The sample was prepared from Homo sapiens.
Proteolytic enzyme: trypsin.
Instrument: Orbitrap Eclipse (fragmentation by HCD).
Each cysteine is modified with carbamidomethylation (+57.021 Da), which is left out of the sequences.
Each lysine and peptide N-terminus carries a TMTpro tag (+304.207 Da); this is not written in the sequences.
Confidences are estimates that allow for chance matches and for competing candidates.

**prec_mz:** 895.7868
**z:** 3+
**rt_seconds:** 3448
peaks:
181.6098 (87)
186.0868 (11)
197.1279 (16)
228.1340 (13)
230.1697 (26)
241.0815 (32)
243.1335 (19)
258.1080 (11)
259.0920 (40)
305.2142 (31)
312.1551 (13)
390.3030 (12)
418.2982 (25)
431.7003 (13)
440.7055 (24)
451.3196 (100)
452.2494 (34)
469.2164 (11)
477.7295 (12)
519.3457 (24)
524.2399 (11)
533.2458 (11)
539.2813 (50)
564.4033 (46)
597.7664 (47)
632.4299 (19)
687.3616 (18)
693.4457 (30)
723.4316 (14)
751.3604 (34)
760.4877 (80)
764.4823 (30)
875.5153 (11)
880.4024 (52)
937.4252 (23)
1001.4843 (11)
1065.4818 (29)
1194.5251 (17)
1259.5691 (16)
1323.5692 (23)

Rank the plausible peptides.
M[Oxidation]SPDEGQEELEEVQAELK
Estimated probability: 0.99

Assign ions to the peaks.
451.32 y(1); 880.40 b(5); 539.28 b(2); 564.40 y(2); 259.09 internal EE; 452.25 b(1); 751.36 b(4); 241.08 internal EE-H2O; 305.21 cleaved tag; 764.48 y(4); 693.45 y(3); 1065.48 b(7); 937.43 b(6); 1323.57 b(9); 243.13 internal EL; 687.36 b(4)-CH4SO; 1194.53 b(8); 1259.57 b(9)-CH4SO; 228.13 internal VQ; 1001.48 b(7)-CH4SO; 186.09 internal GQ; 258.11 internal QE; 875.52 y(5)-NH3

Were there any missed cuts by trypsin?
Missed cleavages: none.

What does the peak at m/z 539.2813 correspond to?
The ion at m/z 539.2813 is b(2), corresponding to the first 2 residues (MS), charge 1+.

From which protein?
Putative divalent cation/proton antiporter TMEM165 (TMEM165, Q9HC07), residues 181 to 198.

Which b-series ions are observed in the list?
b1, b2, b4, b5, b6, b7, b8 and b9.